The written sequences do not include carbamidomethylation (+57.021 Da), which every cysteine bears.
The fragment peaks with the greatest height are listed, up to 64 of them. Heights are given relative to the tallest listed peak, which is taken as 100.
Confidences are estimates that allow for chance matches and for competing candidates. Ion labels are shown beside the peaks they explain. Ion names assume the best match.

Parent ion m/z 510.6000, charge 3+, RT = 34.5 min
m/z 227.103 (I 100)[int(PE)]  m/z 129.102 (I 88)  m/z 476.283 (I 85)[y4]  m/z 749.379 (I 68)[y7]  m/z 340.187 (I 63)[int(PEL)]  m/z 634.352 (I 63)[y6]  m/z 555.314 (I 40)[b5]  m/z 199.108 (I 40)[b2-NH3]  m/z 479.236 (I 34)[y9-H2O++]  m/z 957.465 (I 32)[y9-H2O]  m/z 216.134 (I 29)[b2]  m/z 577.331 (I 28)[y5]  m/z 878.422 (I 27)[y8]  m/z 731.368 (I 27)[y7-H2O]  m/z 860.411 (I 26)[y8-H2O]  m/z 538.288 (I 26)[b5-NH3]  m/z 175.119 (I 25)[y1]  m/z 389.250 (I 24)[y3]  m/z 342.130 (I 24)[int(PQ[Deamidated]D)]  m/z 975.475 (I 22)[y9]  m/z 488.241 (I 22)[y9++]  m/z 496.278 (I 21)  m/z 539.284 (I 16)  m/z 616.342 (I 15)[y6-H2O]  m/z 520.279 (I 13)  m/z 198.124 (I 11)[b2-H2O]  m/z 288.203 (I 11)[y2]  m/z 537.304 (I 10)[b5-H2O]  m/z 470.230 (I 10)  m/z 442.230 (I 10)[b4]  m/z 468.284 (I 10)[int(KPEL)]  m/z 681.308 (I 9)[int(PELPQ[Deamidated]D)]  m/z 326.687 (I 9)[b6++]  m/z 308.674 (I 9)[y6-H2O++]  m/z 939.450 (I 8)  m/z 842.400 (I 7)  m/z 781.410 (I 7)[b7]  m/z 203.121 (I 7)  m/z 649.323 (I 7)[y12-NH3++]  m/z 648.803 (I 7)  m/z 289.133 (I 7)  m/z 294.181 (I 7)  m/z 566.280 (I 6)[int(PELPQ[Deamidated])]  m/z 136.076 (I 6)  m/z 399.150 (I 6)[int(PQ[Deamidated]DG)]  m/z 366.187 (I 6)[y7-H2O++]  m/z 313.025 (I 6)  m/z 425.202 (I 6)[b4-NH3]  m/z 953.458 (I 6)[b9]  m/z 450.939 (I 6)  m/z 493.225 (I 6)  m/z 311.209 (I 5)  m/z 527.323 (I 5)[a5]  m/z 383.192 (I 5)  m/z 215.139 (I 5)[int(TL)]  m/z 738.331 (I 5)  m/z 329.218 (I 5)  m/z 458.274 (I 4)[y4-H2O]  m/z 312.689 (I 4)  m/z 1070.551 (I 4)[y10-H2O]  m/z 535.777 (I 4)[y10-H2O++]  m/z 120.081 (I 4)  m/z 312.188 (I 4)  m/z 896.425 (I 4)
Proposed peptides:
- SKPELPQ[Deamidated]DGTSTLR (95%)
Elemental formula: C64H108N18O25 | Error: +3.2 ppm | Taxon: Homo sapiens

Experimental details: Sample from Homo sapiens. Ion dissociation was performed by HCD.